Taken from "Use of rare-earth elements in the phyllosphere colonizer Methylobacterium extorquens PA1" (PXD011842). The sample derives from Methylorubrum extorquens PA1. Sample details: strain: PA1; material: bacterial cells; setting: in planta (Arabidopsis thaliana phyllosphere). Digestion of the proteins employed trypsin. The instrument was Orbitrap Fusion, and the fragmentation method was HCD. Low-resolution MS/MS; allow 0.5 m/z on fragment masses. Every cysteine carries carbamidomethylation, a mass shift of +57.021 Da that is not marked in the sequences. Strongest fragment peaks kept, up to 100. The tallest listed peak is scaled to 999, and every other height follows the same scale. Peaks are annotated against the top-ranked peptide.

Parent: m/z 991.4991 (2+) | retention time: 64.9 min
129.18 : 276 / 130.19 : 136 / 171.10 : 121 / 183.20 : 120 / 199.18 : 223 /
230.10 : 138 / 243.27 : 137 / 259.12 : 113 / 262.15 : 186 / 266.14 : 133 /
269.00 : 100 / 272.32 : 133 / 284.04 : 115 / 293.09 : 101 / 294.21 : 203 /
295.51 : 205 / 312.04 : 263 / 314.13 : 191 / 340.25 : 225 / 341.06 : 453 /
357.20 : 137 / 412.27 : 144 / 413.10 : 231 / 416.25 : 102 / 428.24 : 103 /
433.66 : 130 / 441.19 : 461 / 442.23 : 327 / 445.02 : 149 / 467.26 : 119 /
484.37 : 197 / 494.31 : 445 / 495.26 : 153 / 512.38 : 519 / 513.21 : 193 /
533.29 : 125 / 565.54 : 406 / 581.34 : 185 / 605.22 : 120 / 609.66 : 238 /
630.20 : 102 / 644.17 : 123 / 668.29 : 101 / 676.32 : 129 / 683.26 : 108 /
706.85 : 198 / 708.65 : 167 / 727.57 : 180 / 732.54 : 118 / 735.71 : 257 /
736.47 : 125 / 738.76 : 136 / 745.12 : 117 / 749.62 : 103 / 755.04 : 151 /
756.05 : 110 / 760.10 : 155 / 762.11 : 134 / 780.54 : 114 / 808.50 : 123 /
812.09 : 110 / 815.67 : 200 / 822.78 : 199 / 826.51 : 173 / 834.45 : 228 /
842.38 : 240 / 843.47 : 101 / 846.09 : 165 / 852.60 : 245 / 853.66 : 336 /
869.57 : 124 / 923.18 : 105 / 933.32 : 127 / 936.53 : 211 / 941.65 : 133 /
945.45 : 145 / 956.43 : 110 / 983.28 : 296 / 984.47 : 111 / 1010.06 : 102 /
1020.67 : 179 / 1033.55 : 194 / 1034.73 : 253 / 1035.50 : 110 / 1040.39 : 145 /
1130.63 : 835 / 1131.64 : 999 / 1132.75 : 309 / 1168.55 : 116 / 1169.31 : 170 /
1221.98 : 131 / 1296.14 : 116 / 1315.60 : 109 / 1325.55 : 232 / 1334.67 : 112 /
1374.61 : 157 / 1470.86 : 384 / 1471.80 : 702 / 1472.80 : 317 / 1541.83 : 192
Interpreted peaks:
  1130.63 y11
  512.38 b5
  441.19 b4
  494.31 b5-H2O
  1470.86 y14
  129.18 y1-H2O
  852.60 b8
  834.45 b8-H2O
  199.18 b2
  936.53 y9
  294.21 b3-H2O
  484.37 a5
  1033.55 y10
  513.21 b5 iso1
  1541.83 y15
  262.15 y2
  581.34 a6
  495.26 b5-H2O iso1
  171.10 a2
  630.20 y12^2+
Top hit: TPIEAPDQPPGSFANVVDK - 99%
Mods: none
Calculated mass: 1980.9793 Da
Mass error: +2.2 ppm
Bonds covered: 8 of 18
Measured neutral mass: 1980.984 Da